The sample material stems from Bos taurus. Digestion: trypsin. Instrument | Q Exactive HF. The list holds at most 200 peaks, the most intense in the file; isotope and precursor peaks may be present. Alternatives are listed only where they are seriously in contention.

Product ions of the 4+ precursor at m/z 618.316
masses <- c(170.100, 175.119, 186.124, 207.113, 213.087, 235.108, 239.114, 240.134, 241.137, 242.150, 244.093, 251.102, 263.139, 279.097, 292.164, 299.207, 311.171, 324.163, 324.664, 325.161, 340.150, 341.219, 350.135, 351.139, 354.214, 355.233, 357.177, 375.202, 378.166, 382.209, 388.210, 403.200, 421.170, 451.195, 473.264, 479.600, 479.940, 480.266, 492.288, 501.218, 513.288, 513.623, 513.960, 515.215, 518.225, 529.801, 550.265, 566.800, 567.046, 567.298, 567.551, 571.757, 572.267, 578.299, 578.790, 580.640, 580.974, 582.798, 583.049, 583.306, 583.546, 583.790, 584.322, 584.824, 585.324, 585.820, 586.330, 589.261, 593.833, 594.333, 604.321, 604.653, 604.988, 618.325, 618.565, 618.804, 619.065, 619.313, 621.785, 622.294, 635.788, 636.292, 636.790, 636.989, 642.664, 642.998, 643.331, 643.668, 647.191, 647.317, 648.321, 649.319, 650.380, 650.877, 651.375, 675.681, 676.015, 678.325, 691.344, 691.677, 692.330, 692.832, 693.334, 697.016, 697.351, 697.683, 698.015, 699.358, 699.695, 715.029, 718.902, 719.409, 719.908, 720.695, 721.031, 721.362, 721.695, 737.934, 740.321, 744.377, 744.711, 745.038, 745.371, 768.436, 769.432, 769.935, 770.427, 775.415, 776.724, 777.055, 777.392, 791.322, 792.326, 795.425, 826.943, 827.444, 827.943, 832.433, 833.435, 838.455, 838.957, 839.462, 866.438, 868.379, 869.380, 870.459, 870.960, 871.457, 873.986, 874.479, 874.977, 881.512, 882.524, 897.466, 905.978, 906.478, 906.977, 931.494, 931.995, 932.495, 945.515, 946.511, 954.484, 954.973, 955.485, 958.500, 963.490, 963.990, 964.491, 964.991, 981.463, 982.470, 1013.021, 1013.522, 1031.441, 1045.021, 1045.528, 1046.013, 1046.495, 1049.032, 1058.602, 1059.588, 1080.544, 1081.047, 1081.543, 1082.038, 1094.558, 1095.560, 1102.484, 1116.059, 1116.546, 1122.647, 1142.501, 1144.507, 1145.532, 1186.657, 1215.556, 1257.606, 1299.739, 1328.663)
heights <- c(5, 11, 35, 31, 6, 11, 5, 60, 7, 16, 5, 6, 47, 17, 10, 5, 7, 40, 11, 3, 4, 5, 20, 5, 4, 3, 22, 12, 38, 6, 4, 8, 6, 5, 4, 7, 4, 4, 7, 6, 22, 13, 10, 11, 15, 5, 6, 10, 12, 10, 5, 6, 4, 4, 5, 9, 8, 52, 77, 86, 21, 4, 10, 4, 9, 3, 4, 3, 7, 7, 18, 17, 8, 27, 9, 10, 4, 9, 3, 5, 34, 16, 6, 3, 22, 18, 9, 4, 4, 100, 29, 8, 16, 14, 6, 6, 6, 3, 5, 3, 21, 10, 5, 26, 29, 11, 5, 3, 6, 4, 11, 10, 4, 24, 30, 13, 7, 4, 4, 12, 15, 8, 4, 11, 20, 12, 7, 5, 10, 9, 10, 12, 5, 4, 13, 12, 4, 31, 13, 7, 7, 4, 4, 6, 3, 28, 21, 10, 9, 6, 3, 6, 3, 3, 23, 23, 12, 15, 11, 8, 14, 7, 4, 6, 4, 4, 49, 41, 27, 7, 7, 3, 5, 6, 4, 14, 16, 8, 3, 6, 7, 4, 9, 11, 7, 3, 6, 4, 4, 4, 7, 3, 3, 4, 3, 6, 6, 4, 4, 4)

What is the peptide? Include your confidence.
1. AAPAAYDASDTHLQILGKPVM[+15.9949]ER (0.99)

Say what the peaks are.
  175.12 y1
  186.12 GK internal
  207.11 AY-CO internal
  235.11 AY internal
  239.11 TH internal
  240.13 b3
  241.14 b3 M+1
  242.15 LQ internal
  251.10 YD-CO internal
  279.10 YD internal
  292.16 y5-CH4SO^2
  299.21 LGK internal
  311.17 b4
  324.16 y5^2
  324.66 y5^2 M+1
  350.14 AYD internal
  351.14 AYD internal M+1
  354.21 a5
  355.23 LQI internal
  382.21 b5
  388.21 y6^2
  403.20 PAAY internal
  421.17 AAYD internal
  451.20 y3
  473.26 y8^2
  479.60 y12^3
  513.29 y13^3
  513.62 y13^3 M+1
  513.96 y13^3 M+2
  518.23 PAAYD internal
  529.80 y9^2
  550.27 y4
  580.64 y15^3
  580.97 y15^3 M+1
  582.80 y21^4
  583.05 y21^4 M+1
  589.26 PAAYDA internal
  593.83 y10^2
  594.33 y10^2 M+1
  604.32 y16^3
  604.65 y16^3 M+1
  604.99 y16^3 M+2
  642.66 y17^3
  643.00 y17^3 M+1
  643.33 y17^3 M+2
  643.67 y17^3 M+3
  647.32 y5
  648.32 y5 M+1
  649.32 y5 M+2
  650.38 y11^2
  650.88 y11^2 M+1
  651.38 y11^2 M+2
  697.02 y18^3
  697.35 y18^3 M+1
  697.68 y18^3 M+2
  698.02 y18^3 M+3
  718.90 y12^2
  719.41 y12^2 M+1
  719.91 y12^2 M+2
  720.70 y19^3
  721.03 y19^3 M+1
  721.36 y19^3 M+2
  721.70 y19^3 M+3
  744.38 y20^3
  744.71 y20^3 M+1
  768.44 y7-CH4SO
  769.43 y13^2
  769.94 y13^2 M+1
  775.42 y6
  776.72 y21^3
  777.06 y21^3 M+1
  777.39 y21^3 M+2
  826.94 y14^2
  827.44 y14^2 M+1
  827.94 y14^2 M+2
  832.43 y7
  833.44 y7 M+1
  838.46 y15-CH4SO^2
  838.96 y15-CH4SO^2 M+1
  839.46 y15-CH4SO^2 M+2
  870.46 y15^2
  870.96 y15^2 M+1
  871.46 y15^2 M+2
  897.47 y16-NH3^2
  905.98 y16^2
  906.48 y16^2 M+1
  906.98 y16^2 M+2
  931.49 y17-CH4SO^2
  932.00 y17-CH4SO^2 M+1
  932.50 y17-CH4SO^2 M+2
  945.52 y8
  946.51 y8 M+1
  954.48 y17-H2O^2
  954.97 y17-NH3^2
  963.49 y17^2
  963.99 y17^2 M+1
  964.49 y17^2 M+2
  964.99 y17^2 M+3
  1013.02 y18-CH4SO^2
  1013.52 y18-CH4SO^2 M+1
  1045.02 y18^2
  1045.53 y18^2 M+1
  1058.60 y9
  1080.54 y19^2
  1081.05 y19^2 M+1
  1081.54 y19^2 M+2
  1082.04 y19^2 M+3
  1116.06 y20^2
  1186.66 y10
  1299.74 y11